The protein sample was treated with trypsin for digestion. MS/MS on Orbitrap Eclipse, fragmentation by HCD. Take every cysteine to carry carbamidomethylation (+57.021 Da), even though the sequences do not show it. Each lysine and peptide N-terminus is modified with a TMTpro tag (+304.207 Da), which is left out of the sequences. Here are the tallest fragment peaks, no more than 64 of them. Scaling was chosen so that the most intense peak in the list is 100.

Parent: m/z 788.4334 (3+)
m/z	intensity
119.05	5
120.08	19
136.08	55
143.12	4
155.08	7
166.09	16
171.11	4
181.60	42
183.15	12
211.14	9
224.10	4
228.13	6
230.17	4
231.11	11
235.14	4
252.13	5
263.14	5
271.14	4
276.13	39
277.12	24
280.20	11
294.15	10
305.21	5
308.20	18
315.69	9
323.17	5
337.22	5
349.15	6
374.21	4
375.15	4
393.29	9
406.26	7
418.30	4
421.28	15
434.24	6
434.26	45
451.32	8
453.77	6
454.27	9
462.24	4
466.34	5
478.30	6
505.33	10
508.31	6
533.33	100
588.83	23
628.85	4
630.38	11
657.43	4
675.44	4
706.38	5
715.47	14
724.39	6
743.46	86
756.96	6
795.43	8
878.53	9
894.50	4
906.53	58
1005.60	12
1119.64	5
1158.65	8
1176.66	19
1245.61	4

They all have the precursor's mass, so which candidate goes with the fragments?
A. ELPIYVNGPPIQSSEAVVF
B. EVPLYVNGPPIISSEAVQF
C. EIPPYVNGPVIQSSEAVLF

The answer is B.

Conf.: 99%
Matched peaks: 120.08 [imm F] | 136.08 [imm Y] | 143.12 [int. AV-28] | 155.08 [int. GP] | 166.09 [y1] | 171.11 [int. AV] | 183.15 [int. PL-28] | 211.14 [int. PL] | 228.13 [int. VQ] | 235.14 [int. YV-28] | 252.13 [int. GPP] | 263.14 [int. YV] | 271.14 [int. VNG] | 276.13 [y2-18] | 277.12 [y2-17] | 294.15 [y2] | 305.21 [intact tag] | 308.20 [int. PPI] | 374.21 [int. PLY] | 375.15 [int. SSEA] | 406.26 [a1] | 421.28 [int. PPII] | 434.26 [b1] | 505.33 [a2] | 508.31 [int. PPIIS] | 533.33 [b2] | 630.38 [b3] | 715.47 [a4] | 743.46 [b4] | 878.53 [a5] | 906.53 [b5] | 1005.60 [b6] | 1119.64 [b7] | 1158.65 [b8-18] | 1176.66 [b8]